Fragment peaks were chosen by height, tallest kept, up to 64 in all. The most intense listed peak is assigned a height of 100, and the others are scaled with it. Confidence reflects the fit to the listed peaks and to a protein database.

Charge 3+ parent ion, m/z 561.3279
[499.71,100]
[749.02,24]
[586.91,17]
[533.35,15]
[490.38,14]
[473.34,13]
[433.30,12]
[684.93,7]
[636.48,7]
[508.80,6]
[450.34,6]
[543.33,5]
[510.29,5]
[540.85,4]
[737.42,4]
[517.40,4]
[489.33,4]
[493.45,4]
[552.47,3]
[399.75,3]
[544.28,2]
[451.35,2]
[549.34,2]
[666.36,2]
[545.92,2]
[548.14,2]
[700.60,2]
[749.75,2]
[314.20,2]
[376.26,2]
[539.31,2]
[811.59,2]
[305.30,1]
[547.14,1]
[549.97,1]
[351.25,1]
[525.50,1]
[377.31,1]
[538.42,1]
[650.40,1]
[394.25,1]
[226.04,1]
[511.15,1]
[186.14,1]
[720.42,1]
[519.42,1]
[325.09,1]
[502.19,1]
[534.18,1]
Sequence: ANPQVGVAFPHIK[TMTpro]
Posterior probability: 99%
Precursor error: -1.0 ppm
Backbone bonds with an ion: 6 of 12
From protein: X-ray repair cross-complementing protein 5 (XRCC5, P13010)
Protein positions: 401-413
Neutral mass: 1680.962 Da
Order taken from the database: A1-N2, P3-Q4, G6-V7, P10-K13
Fragment assignments: {"y4 2+": 399.75, "y1-H2O": 433.30, "y5 2+": 473.34, "y11 3+": 499.71, "y6 2+": 508.80, "b5": 510.29, "b5 isotope": 511.15, "y8 2+": 586.91, "y9 2+": 636.48, "b7": 666.36, "b8": 737.42, "y11 2+": 749.02}

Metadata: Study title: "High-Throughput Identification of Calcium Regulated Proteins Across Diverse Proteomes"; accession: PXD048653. organism=Homo sapiens. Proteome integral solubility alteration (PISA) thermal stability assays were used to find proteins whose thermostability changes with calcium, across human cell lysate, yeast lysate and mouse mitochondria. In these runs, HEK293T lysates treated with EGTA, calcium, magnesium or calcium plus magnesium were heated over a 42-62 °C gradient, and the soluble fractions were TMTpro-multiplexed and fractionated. Recorded for this sample: strain: HEK293T; material: cell lysate, soluble fraction after heating; treatment: thermal gradient 42-62 °C (PISA); fraction: 3. The peptides result from digestion with trypsin. Acquired on Orbitrap Eclipse with CID. Fragment tolerance: 0.5 m/z.